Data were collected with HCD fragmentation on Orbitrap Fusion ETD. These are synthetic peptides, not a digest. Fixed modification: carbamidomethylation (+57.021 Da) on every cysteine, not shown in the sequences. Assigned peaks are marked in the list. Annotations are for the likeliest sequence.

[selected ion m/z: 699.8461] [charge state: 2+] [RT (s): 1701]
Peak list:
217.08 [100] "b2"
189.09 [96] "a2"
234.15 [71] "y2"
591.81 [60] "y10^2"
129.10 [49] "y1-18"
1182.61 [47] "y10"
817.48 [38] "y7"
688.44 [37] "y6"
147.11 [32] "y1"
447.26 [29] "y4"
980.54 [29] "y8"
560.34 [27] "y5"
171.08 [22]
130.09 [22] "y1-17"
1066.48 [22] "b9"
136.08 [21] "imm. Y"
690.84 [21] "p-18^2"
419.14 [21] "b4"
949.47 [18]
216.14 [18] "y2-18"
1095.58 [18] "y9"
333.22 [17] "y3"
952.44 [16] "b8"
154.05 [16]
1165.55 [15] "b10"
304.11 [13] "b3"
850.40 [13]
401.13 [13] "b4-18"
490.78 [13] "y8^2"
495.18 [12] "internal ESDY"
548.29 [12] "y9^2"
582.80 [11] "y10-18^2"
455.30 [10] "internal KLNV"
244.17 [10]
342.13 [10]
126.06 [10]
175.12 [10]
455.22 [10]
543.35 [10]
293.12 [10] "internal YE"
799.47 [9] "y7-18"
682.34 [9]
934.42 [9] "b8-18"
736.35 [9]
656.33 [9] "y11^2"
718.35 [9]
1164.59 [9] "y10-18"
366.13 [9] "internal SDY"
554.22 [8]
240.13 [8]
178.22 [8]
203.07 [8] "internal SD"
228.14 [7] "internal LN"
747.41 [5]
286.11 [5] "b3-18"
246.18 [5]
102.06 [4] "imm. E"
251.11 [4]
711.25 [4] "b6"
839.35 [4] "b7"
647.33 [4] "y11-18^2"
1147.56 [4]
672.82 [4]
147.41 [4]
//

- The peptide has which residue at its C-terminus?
  Lysine, symbol K.

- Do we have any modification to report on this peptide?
  The answer is no.

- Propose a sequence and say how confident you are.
  SESDYEKLNVSK, confident

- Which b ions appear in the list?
  b2, b3, b4, b6, b7, b8, b9 and b10.